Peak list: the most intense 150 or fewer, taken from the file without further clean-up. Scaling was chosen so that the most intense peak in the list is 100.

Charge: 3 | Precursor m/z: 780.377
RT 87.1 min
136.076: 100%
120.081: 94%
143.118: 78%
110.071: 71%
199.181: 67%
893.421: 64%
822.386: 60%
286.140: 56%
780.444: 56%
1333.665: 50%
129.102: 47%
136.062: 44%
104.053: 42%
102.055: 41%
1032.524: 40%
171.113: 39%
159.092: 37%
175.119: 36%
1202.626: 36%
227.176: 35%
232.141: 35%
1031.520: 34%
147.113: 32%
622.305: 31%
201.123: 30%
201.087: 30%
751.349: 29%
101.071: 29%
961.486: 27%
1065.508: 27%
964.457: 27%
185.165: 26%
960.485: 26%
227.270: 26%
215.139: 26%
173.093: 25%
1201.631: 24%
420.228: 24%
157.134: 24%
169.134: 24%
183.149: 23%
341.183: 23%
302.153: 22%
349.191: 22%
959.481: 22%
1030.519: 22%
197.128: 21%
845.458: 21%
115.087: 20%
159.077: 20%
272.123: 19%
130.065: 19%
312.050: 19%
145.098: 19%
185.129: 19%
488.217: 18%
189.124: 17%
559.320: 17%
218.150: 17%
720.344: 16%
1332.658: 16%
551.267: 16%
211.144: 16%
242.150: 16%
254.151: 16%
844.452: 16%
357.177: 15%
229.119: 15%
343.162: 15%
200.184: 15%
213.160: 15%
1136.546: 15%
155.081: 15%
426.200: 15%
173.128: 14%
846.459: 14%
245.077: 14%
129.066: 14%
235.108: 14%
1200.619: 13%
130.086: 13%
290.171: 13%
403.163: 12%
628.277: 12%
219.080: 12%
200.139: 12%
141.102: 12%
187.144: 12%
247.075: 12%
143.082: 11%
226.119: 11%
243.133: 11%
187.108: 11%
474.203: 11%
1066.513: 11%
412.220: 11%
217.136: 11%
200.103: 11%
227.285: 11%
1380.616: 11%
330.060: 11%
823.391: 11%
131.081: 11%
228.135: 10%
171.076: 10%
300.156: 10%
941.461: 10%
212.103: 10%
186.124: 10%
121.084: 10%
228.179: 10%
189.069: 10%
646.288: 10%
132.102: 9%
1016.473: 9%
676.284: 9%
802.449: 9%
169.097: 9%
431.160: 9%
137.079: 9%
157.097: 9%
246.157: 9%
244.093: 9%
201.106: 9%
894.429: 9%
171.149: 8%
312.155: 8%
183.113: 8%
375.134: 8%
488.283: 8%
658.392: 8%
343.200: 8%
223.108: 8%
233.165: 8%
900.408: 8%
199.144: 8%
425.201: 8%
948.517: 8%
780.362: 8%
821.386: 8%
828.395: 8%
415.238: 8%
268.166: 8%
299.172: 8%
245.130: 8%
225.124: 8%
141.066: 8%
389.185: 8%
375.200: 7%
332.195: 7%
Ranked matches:
* GLDMASASLLDEATAAAEAMAMAK: 0.90
Modified residues: none | Monoisotopic mass: 2338.0855 Da | Matched intensity: 31% | Bond coverage: 17 of 23 | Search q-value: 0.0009 | Measured neutral mass: 2338.109 Da | Specificity: one end was not made by the enzyme
Peaks accounted for: 102.055 (Imm-E); 104.053 (Imm-M); 129.102 (y1-H2O+); 130.086 (y1-NH3+); 143.118 (a2+); 147.113 (y1+); 171.113 (b2+); 200.139 (y2-H2O+); 201.123 (y2-NH3+); 218.150 (y2+); 272.123 (internal-AAE); 286.140 (b3+); 343.162 (internal-AAAE); 349.191 (y3+); 403.163 (internal-AEAM); 420.228 (y4+); 488.217 (b5+); 551.267 (y5+); 622.305 (y6+); 628.277 (b7-H2O+); 646.288 (b7+); 751.349 (y7+); 822.386 (y8+); 823.391 (y8+ 13C); 828.395 (b9-H2O+); 893.421 (y9+); 894.429 (y9+ 13C); 959.481 (b10+); 960.485 (b10+ 13C); 961.486 (b10+ 13C2); 964.457 (y10+); 1065.508 (y11+); 1066.513 (y11+ 13C); 1136.546 (y12+); 1380.616 (y14+)

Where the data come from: Proteolytic enzyme: trypsin. Method used for fragmentation: HCD.